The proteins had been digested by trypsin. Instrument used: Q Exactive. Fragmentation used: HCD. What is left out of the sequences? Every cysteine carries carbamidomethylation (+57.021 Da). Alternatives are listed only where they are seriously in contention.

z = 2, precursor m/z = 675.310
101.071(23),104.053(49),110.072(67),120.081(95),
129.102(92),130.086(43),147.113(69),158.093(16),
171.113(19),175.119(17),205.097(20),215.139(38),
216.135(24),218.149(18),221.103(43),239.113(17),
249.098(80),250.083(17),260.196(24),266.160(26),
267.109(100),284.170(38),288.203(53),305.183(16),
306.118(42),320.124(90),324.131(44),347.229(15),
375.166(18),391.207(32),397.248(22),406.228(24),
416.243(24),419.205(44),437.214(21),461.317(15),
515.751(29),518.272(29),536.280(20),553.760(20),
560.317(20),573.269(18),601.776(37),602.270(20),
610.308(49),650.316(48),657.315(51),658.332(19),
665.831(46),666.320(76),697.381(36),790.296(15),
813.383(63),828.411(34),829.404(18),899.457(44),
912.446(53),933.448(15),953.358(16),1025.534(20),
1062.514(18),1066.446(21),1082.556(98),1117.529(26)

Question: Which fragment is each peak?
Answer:
y1 +K: 147.113
y2 +H: 284.170
y3 +L: 397.248
y4 +Y: 560.317
y5 +H: 697.381
y6 +M: 828.411
y7 +A: 899.457
y8 2+ +M: 515.751
y9 2+ +D: 573.269
y10 2+ +G: 601.776
b2 +FG: 205.097
b3 +D: 320.124
b7: 790.296
b8 +Y: 953.358
b9 +L: 1066.446
y1-H2O: 129.102
y1-NH3: 130.086
y2-H2O: 266.160
imm M: 104.053
imm H: 110.072
imm F: 120.081

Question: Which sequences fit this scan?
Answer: FGDMAMHYLHK (almost certain, 99%)

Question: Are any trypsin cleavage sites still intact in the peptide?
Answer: Zero.

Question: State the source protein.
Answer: T-complex protein 1 subunit theta (PSYICH_LOCUS4085, A0A9P0CHY5), residues 297 to 307.